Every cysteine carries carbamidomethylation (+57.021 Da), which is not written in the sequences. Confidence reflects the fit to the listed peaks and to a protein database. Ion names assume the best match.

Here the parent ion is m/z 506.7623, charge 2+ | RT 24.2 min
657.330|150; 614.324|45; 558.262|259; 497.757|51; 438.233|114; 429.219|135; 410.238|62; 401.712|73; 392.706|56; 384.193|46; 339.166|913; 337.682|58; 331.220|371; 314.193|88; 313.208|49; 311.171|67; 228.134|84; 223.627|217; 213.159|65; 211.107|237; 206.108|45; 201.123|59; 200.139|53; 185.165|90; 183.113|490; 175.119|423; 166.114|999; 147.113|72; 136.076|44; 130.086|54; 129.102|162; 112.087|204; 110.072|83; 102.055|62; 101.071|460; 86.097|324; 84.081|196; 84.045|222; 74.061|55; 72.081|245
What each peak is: {"175.119": "y(1)", "331.220": "y(2)", "337.682": "y(5) 2+", "401.712": "y(6) 2+", "211.107": "b(2)", "339.166": "b(3)", "438.233": "b(4)", "313.208": "y(2)-H2O", "314.193": "y(2)-NH3", "429.219": "y(3)-NH3", "558.262": "y(4)-NH3", "657.330": "y(5)-NH3", "392.706": "y(6)-H2O 2+", "84.045": "a(1)", "183.113": "a(2)", "311.171": "a(3)", "410.238": "a(4)", "497.757": "parent-H2O 2+", "200.139": "VQ-CO internal", "228.134": "VQ internal", "72.081": "Imm-V", "101.071": "Imm-Q", "102.055": "Imm-E", "112.087": "Imm-R-NH3"}
Best hit: [Gln->pyro-Glu]-QVQVEDRR 0.99
PTMs: cyclisation to pyroglutamate on the N-terminus; Chemical formula: C41H69N15O15; Mass error: +0.3 ppm; Backbone bonds with an ion: 5 of 7; Neutral mass: 1011.510 Da

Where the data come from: The sample was prepared from Sparus aurata. Conditions of this sample: material: liver; trial: overcrowding; time: 54 days. Digested with trypsin. Instrument of acquisition: Q Exactive.